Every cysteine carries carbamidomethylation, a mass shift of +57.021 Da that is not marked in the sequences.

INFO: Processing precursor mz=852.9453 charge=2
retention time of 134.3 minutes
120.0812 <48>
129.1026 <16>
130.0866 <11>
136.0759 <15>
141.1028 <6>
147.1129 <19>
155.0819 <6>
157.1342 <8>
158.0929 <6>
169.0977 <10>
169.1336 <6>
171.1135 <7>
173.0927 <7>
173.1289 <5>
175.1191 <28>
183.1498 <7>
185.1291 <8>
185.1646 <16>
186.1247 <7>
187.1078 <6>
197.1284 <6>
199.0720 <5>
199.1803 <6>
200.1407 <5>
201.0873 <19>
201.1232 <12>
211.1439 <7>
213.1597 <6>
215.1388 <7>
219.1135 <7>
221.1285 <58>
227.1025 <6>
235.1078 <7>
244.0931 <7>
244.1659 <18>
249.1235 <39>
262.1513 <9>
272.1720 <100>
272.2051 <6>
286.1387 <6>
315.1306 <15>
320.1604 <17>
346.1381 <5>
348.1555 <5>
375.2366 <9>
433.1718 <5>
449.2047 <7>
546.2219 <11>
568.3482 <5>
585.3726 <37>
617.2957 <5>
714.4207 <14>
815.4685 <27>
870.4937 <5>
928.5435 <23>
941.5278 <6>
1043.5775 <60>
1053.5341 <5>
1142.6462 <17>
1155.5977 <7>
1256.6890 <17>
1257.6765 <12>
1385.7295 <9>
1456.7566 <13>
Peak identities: 175.1191 [y1 +R], 262.1513 [y2 +S], 375.2366 [y3 +L], 585.3726 [y5 +PI], 714.4207 [y6 +E], 815.4685 [y7 +T], 928.5435 [y8 +L], 1043.5775 [y9 +D], 1142.6462 [y10 +V], 1256.6890 [y11 +N], 1385.7295 [y12 +E], 1456.7566 [y13 +A], 249.1235 [b2 +TF], 320.1604 [b3 +A], 449.2047 [b4 +E], 158.0929 [y1-NH3], 568.3482 [y5-NH3], 546.2219 [b5-NH3], 221.1285 [a2], 173.0927 [internal AE-CO], 173.1289 [internal LS-CO], 183.1498 [internal PI-CO], 197.1284 [internal LT-H2O], 201.0873 [internal AE], 201.1232 [internal LS], 211.1439 [internal PI], 215.1388 [internal LT], 219.1135 [internal FA], 227.1025 [internal EP], 244.0931 [internal EN], 315.1306 [internal AEN], 348.1555 [internal FAE], 120.0812 [Imm-F]
First choice: TFAENVDLTEPILSR
Posterior probability: 0.99
Chemical formula: C75H121N19O26; Share of listed intensity explained: 62%; Backbone bonds with an ion: 12 of 14; Source protein: DNA replication licensing factor MCM2 (mcm-2, Q9XXI9); Residues: 617-631; Organism: Caenorhabditis elegans

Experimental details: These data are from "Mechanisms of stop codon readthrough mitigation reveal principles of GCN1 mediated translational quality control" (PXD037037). Species listed for the study: Caenorhabditis elegans and Homo sapiens. The peptides result from digestion with trypsin. MS2 spectra: HCD, acquired on Q Exactive HF.